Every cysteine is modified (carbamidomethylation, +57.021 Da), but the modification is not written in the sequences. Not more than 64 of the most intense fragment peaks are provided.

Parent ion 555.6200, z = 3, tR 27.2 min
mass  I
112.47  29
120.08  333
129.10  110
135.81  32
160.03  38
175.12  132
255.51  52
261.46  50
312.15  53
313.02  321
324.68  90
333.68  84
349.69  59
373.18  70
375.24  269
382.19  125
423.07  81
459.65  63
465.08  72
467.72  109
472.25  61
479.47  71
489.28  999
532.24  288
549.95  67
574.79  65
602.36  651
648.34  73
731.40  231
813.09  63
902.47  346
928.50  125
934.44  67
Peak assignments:
m/z 175.12: y1 +R
m/z 375.24: y3 +TV
m/z 489.28: y4 +N
m/z 602.36: y5 +L
m/z 731.40: y6 +E
m/z 902.47: y8 +GN
m/z 648.34: b5
m/z 324.68: b5^2
m/z 382.19: b6^2 +N(deam)
m/z 934.44: b8 +GN
m/z 467.72: b8^2
m/z 532.24: b9^2 +E
m/z 472.25: y4-NH3
m/z 373.18: b6-H2O^2
m/z 120.08: imm F
Hits:
1) FKRTDN(deam)GNELNTVR (probable)
Theoretical neutral mass: 1663.8278 Da | Error: +6.2 ppm | Intensity explained: 73% | From protein: Fatty acid-binding protein, intestinal (FABP2, P12104) | Protein positions: 94-107 | Order not fixed by the main ion series: F1-D5, G7-N8, T12-V13

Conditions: Organism of origin: Homo sapiens. The digest was prepared with trypsin. Tandem mass spectra were obtained by HCD.